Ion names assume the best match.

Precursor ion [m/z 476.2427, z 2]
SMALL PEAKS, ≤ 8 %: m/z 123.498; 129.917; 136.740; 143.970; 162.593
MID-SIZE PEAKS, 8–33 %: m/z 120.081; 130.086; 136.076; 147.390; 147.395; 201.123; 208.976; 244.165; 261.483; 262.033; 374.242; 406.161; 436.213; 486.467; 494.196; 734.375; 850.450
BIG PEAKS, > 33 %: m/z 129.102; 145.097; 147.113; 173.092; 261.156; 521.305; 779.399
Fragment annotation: imm F (120.081); y1-H2O (129.102); y1-NH3 (130.086); a2 (145.097); y1 (147.113); b2 (173.092); y2 (261.156); y3 (374.242); int. EEF (406.161); y4 (521.305); y6 (779.399)
Matches:
* TAEEFLNK (prob. 98%)
Modifications: none
Elemental formula: C42H66N10O15
Error: -0.1 ppm
Bond coverage: 5 of 7
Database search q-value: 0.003
Organism: Trichoplusia ni
Observed mass: 950.471 Da
Order taken from the database: T1-A2

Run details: The study's record names Spodoptera frugiperda and Trichoplusia ni. Recorded for this sample: strain: High Five; material: cells; extract: tryptic peptides, high pH reversed-phase prefractionated; method: MaxQuant Andromeda peak list, HCD FTMS. The sample was digested using trypsin. The software merged each recognised isotope cluster into one peak at charge 1.